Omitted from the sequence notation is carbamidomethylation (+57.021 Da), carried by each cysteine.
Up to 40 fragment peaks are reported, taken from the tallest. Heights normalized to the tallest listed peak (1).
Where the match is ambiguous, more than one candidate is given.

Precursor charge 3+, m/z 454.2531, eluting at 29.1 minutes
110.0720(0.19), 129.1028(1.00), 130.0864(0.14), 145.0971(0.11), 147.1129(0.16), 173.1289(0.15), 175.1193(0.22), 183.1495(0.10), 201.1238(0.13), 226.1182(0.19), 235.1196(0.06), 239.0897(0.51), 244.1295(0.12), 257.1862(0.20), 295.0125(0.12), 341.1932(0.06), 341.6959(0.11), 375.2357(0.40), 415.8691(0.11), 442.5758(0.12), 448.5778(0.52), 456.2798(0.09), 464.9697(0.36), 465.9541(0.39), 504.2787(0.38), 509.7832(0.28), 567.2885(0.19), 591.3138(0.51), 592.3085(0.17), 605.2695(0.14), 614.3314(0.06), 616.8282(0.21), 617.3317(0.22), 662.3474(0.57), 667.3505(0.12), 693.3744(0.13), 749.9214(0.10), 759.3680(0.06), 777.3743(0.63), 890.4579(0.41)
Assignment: KVDKLDASESLR, probability 99%
Mods: none; Monoisotopic mass: 1359.7358 Da; Bond coverage: 10 of 11; Protein match: Clathrin heavy chain 1 (CLTC, Q00610); Residues: 1609-1620; Order not shown by the fragments: S10-L11
Annotated peaks: [(173.1289, "int(SL-CO)"), (175.1193, "y1"), (201.1238, "int(SL)"), (244.1295, "y4-NH3++"), (341.6959, "b6-NH3++"), (375.2357, "y3"), (448.5778, "precursor-NH3+++"), (456.2798, "int(VDKL)"), (504.2787, "y4"), (509.7832, "y9++"), (567.2885, "y10++"), (591.3138, "y5"), (616.8282, "y11++"), (617.3317, "y11++ isotope"), (662.3474, "y6"), (759.3680, "y7-H2O"), (777.3743, "y7"), (890.4579, "y8")]

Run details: Sample organism: Homo sapiens. Note that fragmentation was by HCD.